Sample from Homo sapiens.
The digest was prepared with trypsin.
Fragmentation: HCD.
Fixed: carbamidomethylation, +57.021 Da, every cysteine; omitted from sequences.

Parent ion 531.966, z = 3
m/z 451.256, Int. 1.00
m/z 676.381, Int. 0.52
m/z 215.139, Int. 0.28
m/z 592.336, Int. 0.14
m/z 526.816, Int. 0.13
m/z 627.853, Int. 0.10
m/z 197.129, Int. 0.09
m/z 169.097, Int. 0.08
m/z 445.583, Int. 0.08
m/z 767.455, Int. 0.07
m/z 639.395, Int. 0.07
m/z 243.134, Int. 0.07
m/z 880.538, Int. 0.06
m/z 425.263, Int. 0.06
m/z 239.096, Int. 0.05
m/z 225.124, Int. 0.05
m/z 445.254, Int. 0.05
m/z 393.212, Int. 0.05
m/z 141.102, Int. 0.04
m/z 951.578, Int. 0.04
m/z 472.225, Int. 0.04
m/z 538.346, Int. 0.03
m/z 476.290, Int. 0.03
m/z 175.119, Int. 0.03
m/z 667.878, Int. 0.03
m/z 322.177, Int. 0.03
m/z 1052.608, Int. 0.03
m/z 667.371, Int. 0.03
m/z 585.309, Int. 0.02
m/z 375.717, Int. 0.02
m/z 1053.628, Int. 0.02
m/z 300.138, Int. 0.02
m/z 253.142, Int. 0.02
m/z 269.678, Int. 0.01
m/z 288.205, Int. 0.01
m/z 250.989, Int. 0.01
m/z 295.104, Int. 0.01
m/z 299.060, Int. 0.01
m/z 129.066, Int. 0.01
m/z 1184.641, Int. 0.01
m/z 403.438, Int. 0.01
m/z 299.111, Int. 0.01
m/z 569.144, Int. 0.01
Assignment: Q(deam)LPAMTALQTLHLR
Certainty: firm
Modified residues: deamidation on Q1
Bond coverage: 12 of 13
Protein match: Protein flightless-1 homolog (FLII, Q13045)
Position in protein: 193-206
Taxon: Homo sapiens
Measured neutral mass: 1592.876 Da
Order taken from the database: Q1-L2
Ions assigned: internal PA-CO = 141.102, internal PA = 169.097, y1 = 175.119, a2 = 215.139, b2-H2O = 225.124, b2 = 243.134, y4++ = 269.678, y2 = 288.205, internal PAM = 300.138, b3-H2O = 322.177, y6-NH3++ = 375.717, b4-H2O = 393.212, y3 = 425.263, y12+++ = 451.256, internal PAMTA = 472.225, y8++ = 476.290, y9++ = 526.816, y4 = 538.346, internal PAMTAL = 585.309, y10++ = 592.336, y11++ = 627.853, y5 = 639.395, y12-H2O++ = 667.371, y12-H2O++ M+1 = 667.878, y12++ = 676.381, y6 = 767.455, y7 = 880.538, y8 = 951.578